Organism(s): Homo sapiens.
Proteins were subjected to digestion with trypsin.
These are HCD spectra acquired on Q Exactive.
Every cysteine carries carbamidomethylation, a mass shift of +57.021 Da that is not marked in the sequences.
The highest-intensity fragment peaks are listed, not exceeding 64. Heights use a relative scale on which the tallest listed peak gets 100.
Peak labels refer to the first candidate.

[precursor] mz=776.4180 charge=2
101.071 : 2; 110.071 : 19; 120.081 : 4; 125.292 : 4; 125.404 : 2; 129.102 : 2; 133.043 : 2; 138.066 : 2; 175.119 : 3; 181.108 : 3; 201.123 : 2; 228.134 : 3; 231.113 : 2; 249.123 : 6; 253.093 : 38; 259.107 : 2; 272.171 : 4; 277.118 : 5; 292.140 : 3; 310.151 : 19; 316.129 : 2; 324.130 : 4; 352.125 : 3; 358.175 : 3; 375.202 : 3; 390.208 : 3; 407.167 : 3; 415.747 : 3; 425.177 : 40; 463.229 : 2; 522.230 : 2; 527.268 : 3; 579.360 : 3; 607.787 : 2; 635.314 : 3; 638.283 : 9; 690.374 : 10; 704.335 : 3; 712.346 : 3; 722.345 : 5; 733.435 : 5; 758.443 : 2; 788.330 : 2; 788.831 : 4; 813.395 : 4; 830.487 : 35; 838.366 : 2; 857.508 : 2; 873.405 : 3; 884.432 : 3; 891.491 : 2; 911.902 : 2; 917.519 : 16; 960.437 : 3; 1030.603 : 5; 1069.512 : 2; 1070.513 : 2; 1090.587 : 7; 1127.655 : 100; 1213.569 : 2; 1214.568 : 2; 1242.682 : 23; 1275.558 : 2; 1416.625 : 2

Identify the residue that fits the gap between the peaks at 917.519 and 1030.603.
Gap of 113.084 observed, consistent with residue mass 113.084 for leucine or isoleucine (L/I).

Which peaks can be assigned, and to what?
m/z 110.071: imm H
m/z 175.119: y1
m/z 201.123: int IS
m/z 253.093: int HD
m/z 272.171: y2
m/z 292.140: b3-H2O
m/z 310.151: b3
m/z 324.130: int AHD
m/z 407.167: b4-H2O
m/z 415.747: y8 2+
m/z 425.177: b4
m/z 463.229: int HDPI
m/z 522.230: b5
m/z 579.360: y5
m/z 635.314: b6
m/z 690.374: y13 2+
m/z 704.335: b7-H2O
m/z 722.345: b7
m/z 733.435: y7
m/z 830.487: y8
m/z 917.519: y9
m/z 1030.603: y10
m/z 1127.655: y11
m/z 1242.682: y12

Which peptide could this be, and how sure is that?
TAHDPISPPGPPIPR
Chance of being right: 99%

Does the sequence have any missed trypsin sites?
Count: 0.

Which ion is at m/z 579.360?
The signal at m/z 579.360 corresponds to y5, namely the last 5 residues (PPIPR), charge 1+.